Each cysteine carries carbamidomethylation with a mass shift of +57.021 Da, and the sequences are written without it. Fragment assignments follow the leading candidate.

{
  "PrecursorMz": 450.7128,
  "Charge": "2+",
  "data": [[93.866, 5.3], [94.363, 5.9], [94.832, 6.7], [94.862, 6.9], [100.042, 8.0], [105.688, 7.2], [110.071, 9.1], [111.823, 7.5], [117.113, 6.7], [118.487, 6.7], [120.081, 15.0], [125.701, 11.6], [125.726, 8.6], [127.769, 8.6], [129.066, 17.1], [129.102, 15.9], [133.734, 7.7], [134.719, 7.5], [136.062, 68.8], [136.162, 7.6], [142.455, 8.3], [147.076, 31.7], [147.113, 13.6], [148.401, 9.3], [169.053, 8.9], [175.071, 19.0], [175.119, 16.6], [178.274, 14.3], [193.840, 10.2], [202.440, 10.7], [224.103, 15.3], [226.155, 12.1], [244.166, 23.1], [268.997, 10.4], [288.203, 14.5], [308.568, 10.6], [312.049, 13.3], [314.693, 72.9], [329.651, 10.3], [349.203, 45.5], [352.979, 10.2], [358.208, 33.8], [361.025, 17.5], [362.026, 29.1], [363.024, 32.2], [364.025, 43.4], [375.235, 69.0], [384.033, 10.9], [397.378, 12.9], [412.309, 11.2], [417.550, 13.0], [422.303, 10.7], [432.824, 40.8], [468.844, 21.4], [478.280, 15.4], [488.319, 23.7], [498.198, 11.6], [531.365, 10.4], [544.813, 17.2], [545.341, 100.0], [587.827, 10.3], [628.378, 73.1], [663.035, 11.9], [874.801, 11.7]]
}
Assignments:
175.119,y1 +R
288.203,y2 +L
375.235,y3 +S
488.319,y4 +L
545.341,y5 +G
175.071,b2 +SS
358.208,y3-17
628.378,y6-98
314.693,y6-98^2
147.076,a2
Candidate sequences:
* SST[Phospho]GLSLR (confidence 95%)
Elemental formula: C33H62N11O16P; Calculated mass: 899.4114 Da; Mass error: -0.3 ppm; Measured neutral mass: 899.411 Da; Stretches of unproven order: none

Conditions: Species in the dataset: Saccharomyces cerevisiae and Homo sapiens. Recorded for this sample: extract: phosphopeptides (Fe(III)-IMAC enrichment). Mass spectrometer used: Orbitrap Fusion Lumos.